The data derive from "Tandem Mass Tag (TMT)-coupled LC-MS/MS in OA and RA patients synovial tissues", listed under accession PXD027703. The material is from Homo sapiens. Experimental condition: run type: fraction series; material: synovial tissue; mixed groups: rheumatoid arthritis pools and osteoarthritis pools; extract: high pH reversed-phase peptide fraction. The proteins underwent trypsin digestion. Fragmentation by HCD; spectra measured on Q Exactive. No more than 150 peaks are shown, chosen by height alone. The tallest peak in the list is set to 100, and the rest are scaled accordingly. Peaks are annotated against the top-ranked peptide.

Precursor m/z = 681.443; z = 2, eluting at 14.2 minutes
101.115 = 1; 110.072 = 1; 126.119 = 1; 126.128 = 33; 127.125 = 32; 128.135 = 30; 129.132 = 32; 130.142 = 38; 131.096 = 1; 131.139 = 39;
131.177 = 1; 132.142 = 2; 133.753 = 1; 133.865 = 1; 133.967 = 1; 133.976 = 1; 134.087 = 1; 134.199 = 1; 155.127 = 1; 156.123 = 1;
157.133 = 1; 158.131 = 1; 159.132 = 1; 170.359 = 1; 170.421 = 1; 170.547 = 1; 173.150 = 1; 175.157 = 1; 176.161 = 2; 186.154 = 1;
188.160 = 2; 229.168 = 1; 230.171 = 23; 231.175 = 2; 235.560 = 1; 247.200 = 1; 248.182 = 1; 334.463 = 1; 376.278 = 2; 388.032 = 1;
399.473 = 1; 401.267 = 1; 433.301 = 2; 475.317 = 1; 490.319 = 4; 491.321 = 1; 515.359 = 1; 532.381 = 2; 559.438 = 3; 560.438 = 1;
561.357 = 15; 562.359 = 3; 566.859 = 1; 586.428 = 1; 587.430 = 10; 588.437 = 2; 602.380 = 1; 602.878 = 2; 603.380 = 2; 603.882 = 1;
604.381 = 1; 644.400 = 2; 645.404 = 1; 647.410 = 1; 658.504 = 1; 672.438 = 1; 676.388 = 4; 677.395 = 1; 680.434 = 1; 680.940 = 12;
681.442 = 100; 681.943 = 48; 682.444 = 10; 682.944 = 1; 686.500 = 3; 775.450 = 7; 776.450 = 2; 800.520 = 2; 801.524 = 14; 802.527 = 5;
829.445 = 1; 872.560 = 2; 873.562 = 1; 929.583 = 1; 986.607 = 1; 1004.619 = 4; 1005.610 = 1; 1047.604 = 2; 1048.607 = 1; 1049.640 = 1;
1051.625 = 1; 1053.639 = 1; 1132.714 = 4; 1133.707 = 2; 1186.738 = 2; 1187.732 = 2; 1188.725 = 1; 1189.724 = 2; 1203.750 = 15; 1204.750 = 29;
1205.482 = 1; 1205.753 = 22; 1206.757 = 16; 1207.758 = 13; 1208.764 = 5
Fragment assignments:
681.442  parent++
681.943  parent++ isotope
131.139  reporter ion
130.142  reporter ion
126.128  reporter ion
127.125  reporter ion
129.132  reporter ion
128.135  reporter ion
230.171  whole tag
561.357  y4
801.524  b3
587.430  b1
682.444  parent++ 2nd isotope
775.450  y6
802.527  b3 isotope
676.388  y5
490.319  y3
686.500  b2
559.438  a1
562.359  y4 isotope
872.560  b4
776.450  y6 isotope
433.301  y2
376.278  y1
231.175  whole tag isotope
588.437  b1 isotope
132.142  reporter ion isotope
672.438  parent-H2O++
929.583  b5
126.119  reporter ion
658.504  a2
677.395  y5 isotope
986.607  b6
873.562  b4 isotope
682.944  parent++ 3rd isotope
560.438  a1 isotope
491.321  y3 isotope
Peptide call: [+229.1629]-K[+229.1629]VDAGGK[+229.1629]
Certainty: 0.99
Alternatives: none close
Mods: a TMT 6/10/11-plex tag on the N-terminus, a TMT 6/10/11-plex tag on K1 and a TMT 6/10/11-plex tag on K7
Matched intensity: 73%
Bonds covered: 6 of 6
Species: Homo sapiens
Neutral mass: 1360.871 Da
Stretches of unproven order: none